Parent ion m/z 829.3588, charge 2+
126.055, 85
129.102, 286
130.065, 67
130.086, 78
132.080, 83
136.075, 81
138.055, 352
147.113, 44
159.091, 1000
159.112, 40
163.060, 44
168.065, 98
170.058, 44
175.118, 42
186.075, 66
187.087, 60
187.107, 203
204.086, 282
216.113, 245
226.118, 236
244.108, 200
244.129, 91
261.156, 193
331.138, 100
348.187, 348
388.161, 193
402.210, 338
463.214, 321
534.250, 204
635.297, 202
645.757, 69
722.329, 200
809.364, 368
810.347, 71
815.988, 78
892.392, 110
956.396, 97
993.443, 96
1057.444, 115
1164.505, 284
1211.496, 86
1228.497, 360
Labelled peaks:
y1 +K: 147.113
y2 +N: 261.156
y3 +S: 348.187
y4 +D: 463.214
y5 +A: 534.250
y6 +T: 635.297
y7 +S: 722.329
y8 +S: 809.364
y9 +M(+15.99): 956.396
y10 +T: 1057.444
y12 +GN: 1228.497
b2 +VS: 187.107
b3 +G: 244.129
y1-H2O: 129.102
y1-NH3: 130.086
y10-CH4SO: 993.443
y12-CH4SO: 1164.505
y12-NH3: 1211.496
b3-H2O: 226.118
a2: 159.112
internal-GW-CO: 216.113
internal-GW: 244.108
internal-SGW: 331.138
internal-SGWG: 388.161
Imm-W: 159.091
Peptide call: VSGWGNTM(+15.99)SSTADSNK
P(correct): 99%
Monoisotopic mass: 1656.7050 Da
Mass error: -1.2 ppm
Matched intensity: 74%
Backbone bonds with an ion: 13 of 15
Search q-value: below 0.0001
Residues whose order the peaks leave open: V1-S2, G5-N6

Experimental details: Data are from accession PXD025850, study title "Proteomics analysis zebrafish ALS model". Sample origin: Danio rerio. The sample: material: whole larvae; time: 6 days post fertilization. Proteins were cut into peptides with trypsin. MS/MS acquired on Q Exactive.